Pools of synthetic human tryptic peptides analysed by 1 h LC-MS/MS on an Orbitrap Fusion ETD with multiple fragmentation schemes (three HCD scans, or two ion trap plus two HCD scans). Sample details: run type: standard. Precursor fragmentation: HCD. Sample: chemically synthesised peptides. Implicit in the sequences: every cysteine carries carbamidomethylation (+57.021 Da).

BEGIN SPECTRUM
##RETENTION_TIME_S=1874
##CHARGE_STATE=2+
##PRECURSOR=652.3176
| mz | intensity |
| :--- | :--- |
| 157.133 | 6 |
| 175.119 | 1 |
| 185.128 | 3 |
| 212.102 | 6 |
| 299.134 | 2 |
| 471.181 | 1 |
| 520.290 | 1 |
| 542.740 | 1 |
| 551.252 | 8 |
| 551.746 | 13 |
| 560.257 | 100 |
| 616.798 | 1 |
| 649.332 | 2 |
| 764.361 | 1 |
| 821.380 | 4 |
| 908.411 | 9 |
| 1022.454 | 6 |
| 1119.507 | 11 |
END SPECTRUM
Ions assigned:
y1+ +R 175.119
y4+ +TLM 520.290
y5+ +E 649.332
y6+ +D 764.361
y7+ +G 821.380
y8+ +S 908.411
y9+ +N 1022.454
y10+ +P 1119.507
y10++ 560.257
y11++ +L 616.798
b2+ +AL 185.128
y10-H2O++ 551.252
y10-NH3++ 551.746
a2+ 157.133
internal-PN 212.102
internal-PNS 299.134
internal-PNSGD 471.181
Ranked matches:
1. ALPNSGDETLMR, probability 99%
Monoisotopic mass: 1302.6238 Da; Error: -2.4 ppm; Matched intensity: 99%; Backbone bonds with an ion: 9 of 11; Precursor neutral mass: 1302.621 Da; Residues the ladder does not order: T9-M11